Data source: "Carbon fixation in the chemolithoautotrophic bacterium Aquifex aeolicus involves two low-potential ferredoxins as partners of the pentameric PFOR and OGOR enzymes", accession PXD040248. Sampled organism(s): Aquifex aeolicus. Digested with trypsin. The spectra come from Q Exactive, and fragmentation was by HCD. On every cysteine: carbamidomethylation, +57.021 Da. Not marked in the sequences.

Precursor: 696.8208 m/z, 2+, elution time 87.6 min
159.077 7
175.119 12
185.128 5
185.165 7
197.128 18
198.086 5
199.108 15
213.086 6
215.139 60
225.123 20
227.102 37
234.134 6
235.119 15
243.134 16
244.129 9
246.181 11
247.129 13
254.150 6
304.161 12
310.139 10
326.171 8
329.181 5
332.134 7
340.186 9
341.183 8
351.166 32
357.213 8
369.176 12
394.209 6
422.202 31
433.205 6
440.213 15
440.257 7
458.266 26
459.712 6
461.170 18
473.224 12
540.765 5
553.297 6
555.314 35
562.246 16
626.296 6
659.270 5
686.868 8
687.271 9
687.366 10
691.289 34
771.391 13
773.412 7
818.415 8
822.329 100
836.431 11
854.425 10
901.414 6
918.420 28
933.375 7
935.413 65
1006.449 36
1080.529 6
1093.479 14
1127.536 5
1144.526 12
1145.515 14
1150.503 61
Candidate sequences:
* ELGSAIMEEEER 99%
Mods: none
Monoisotopic mass: 1391.6239 Da
Mass error: +2.3 ppm
Share of listed intensity explained: 48%
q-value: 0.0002
Protein match: Cell shape-determining protein MreB (mreB, O67013)
Observed mass: 1391.627 Da
Cleavage: one end was not made by the enzyme
Order taken from the database: E1-L2
Labelled peaks:
y6+ 822.329
y7+ 935.413
y10+ 1150.503
a2+ 215.139
y8+ 1006.449
y5+ 691.289
b2-H2O+ 225.123
b2+ 243.134
y4+ 562.246
b5-H2O+ 440.213
y9+ 1093.479
y2+ 304.161
b4-H2O+ 369.176
y1+ 175.119
internal SA 159.077
y3+ 433.205
b6-H2O+ 553.297
internal LGSA 329.181
internal AI 185.128